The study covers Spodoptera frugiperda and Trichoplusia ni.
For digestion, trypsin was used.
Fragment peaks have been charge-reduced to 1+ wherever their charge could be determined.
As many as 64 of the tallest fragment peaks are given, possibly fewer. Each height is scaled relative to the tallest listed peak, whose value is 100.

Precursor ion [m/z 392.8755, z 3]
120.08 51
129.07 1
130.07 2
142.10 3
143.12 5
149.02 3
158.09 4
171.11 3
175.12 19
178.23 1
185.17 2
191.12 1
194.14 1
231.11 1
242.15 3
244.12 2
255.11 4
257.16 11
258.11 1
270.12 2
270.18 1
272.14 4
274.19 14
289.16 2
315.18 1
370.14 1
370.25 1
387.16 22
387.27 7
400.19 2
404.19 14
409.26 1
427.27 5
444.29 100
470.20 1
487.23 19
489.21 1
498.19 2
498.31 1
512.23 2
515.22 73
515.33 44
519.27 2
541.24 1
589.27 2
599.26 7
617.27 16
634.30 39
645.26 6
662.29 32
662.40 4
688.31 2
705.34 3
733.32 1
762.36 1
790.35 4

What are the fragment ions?
120.08 imm. F, 129.07 internal AG, 143.12 internal GL-CO, 158.09 y1-NH3, 171.11 internal GL, 175.12 y1, 194.14 y3²⁺, 242.15 internal AGL, 255.11 b2-NH3, 257.16 y2-NH3, 258.11 b4²⁺, 270.18 internal GLV, 272.14 b2, 274.19 y2, 370.14 b3-NH3, 370.25 y3-NH3, 387.16 b3, 387.27 y3, 400.19 internal RDQ, 427.27 y4-NH3, 444.29 y4, 487.23 a4, 498.19 b4-NH3, 498.31 y5-NH3, 515.22 b4, 515.33 y5, 634.30 a5, 645.26 b5-NH3, 662.29 b5, 662.40 y6, 705.34 a6, 733.32 b6, 762.36 a7, 790.35 b7

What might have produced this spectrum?
DRDQFAGLVR (prob. 0.99)